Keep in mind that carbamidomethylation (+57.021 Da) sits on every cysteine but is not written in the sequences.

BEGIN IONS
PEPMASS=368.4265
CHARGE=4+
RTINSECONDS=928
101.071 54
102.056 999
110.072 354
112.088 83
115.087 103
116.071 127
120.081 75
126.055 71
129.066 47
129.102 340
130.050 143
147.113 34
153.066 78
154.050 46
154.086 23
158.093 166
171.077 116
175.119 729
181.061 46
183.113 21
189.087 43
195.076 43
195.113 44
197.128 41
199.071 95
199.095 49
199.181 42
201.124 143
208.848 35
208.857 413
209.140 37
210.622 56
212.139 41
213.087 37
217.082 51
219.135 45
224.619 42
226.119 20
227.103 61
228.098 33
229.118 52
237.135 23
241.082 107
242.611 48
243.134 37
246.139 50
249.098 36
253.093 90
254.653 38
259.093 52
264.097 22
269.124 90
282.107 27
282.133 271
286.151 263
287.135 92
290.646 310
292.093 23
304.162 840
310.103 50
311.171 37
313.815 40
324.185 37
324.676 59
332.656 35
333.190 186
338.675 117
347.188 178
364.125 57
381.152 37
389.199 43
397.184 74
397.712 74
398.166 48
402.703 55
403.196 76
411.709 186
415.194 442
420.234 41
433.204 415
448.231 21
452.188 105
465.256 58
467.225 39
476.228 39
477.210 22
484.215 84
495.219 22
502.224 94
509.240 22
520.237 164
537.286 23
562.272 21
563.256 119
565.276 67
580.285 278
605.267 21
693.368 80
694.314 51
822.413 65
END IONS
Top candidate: KAQHDLEESEER
ID confidence: 99%
Molecular formula: C59H95N19O25 | Share of listed intensity explained: 67% | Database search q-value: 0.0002 | Measured neutral mass: 1469.677 Da
Fragment ions: 175.12 is y1 | 304.16 is y2 | 433.20 is y3 | 520.24 is y4 | 465.26 is b4 | 580.29 is b5 | 290.65 is b5++ | 693.37 is b6 | 347.19 is b6++ | 822.41 is b7 | 411.71 is b7++ | 476.23 is b8++ | 158.09 is y1-NH3 | 286.15 is y2-H2O | 287.14 is y2-NH3 | 415.19 is y3-H2O | 502.22 is y4-H2O | 381.15 is y6-NH3++ | 183.11 is b2-NH3 | 311.17 is b3-NH3 | 448.23 is b4-NH3 | 224.62 is b4-NH3++ | 562.27 is b5-H2O | 563.26 is b5-NH3 | 282.13 is b5-NH3++ | 338.68 is b6-NH3++ | 402.70 is b7-H2O++ | 403.20 is b7-NH3++ | 467.23 is b8-H2O++ | 189.09 is internal ES-CO | 199.07 is internal ES-H2O | 201.12 is internal DL-CO | 217.08 is internal ES | 229.12 is internal DL | 241.08 is internal EE-H2O | 243.13 is internal LE | 253.09 is internal HD | 259.09 is internal EE | 452.19 is internal AQHD | 495.22 is internal HDLE | 101.07 is immonium Q | 102.06 is immonium E | 110.07 is immonium H | 112.09 is immonium R-NH3

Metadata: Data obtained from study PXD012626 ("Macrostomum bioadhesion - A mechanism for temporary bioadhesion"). Taxon: Macrostomum lignano. The sample: strain: DV1; material: tail tissue; extract: deglycosylated. Protease: trypsin. Fragment spectra were generated by HCD and measured on Q Exactive.